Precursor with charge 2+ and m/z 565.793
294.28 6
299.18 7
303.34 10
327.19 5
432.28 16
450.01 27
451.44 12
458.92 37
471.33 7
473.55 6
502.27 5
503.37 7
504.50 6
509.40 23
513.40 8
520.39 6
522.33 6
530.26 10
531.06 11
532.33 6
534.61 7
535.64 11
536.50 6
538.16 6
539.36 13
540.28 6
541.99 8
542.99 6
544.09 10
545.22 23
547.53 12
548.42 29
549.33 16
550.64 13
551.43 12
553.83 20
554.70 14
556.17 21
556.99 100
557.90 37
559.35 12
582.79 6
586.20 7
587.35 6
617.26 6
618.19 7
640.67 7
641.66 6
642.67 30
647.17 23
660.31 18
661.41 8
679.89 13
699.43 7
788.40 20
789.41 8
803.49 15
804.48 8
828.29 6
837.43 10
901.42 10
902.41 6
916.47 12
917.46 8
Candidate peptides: {"ITQQDLEQR": 0.99}
Calculated monoisotopic mass: 1129.5728 Da; Share of listed intensity explained: 36%; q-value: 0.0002; Precursor neutral mass: 1129.571 Da
Fragment assignments: 303.34 = y(2), 432.28 = y(3), 545.22 = y(4), 660.31 = y(5), 788.40 = y(6), 916.47 = y(7), 458.92 = y(7) 2+, 509.40 = y(8) 2+, 471.33 = b(4), 586.20 = b(5), 699.43 = b(6), 828.29 = b(7), 556.99 = prec-H2O 2+, 661.41 = y(5) 13C, 789.41 = y(6) 13C, 917.46 = y(7) 13C

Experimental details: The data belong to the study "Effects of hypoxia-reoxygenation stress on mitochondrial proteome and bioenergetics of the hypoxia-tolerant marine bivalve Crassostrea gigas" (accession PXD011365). Origin (species): Magallana gigas. Recorded for this sample: material: gill mitochondria; extract: phosphoprotein-enriched mitochondrial proteins. The protease used was trypsin. The fragment scans are low resolution (about ±0.5 m/z).